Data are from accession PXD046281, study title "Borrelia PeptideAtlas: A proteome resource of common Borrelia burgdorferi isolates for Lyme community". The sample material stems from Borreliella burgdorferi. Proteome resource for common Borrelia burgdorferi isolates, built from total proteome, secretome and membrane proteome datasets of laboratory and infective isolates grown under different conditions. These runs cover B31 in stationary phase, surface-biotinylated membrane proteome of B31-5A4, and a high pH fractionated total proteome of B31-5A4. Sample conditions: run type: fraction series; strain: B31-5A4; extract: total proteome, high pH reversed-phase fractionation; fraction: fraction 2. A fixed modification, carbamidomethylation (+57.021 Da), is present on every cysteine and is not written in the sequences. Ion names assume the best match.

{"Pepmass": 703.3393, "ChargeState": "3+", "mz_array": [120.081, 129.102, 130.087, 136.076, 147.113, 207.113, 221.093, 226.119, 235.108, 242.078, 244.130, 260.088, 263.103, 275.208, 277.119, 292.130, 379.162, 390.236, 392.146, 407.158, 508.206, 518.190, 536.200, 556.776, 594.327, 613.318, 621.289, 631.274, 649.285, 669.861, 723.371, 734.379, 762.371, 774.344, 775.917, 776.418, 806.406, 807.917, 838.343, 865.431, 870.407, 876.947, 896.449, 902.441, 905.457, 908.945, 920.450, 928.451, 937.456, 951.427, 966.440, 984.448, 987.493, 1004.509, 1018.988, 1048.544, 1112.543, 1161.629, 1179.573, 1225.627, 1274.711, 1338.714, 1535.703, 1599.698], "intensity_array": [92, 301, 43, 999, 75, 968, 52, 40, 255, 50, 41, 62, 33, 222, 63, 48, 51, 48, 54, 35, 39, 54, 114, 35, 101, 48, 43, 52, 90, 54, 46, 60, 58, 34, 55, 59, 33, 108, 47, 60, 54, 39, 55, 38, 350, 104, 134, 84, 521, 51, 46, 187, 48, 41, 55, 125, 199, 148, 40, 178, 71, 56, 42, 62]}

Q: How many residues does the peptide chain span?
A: Length: 18 residues.

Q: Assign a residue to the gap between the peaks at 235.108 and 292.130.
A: Between the peaks lies a gap of 57.022, matching glycine (G), for which the residue mass is 57.021.

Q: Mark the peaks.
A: 147.11 -> y1; 275.21 -> y2; 390.24 -> y3; 594.33 -> y5; 723.37 -> y6; 870.41 -> y7; 984.45 -> y8; 1112.54 -> y9; 556.78 -> y9++; 1225.63 -> y10; 613.32 -> y10++; 1338.71 -> y11; 669.86 -> y11++; 734.38 -> y12++; 807.92 -> y13++; 865.43 -> y14++; 908.95 -> y15++; 937.46 -> y16++; 1018.99 -> y17++; 235.11 -> b2; 292.13 -> b3; 379.16 -> b4; 129.10 -> y1-H2O; 130.09 -> y1-NH3; 806.41 -> y7-CH4SO; 920.45 -> y8-CH4SO; 966.44 -> y8-H2O; 1048.54 -> y9-CH4SO; 1161.63 -> y10-CH4SO; 1274.71 -> y11-CH4SO; 775.92 -> y13-CH4SO++; 876.95 -> y15-CH4SO++; 905.46 -> y16-CH4SO++; 928.45 -> y16-H2O++; 207.11 -> a2; 221.09 -> internal-YG; 242.08 -> internal-GSD-H2O; 244.13 -> internal-DK; 260.09 -> internal-GSD; 263.10 -> internal-DF; 277.12 -> internal-FE; 392.15 -> internal-DFE; 407.16 -> internal-GSDF; 120.08 -> Imm-F; 136.08 -> Imm-Y; 776.42 -> y13-CH4SO++ 13C

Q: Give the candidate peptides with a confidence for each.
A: AYGSDFEILKNM(ox)EGFDKK - 99%

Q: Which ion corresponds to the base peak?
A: That peak, m/z 136.076, is Imm-Y: the immonium ion of tyrosine.

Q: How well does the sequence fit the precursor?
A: Calc. m/z 703.3383, error +1.4 ppm.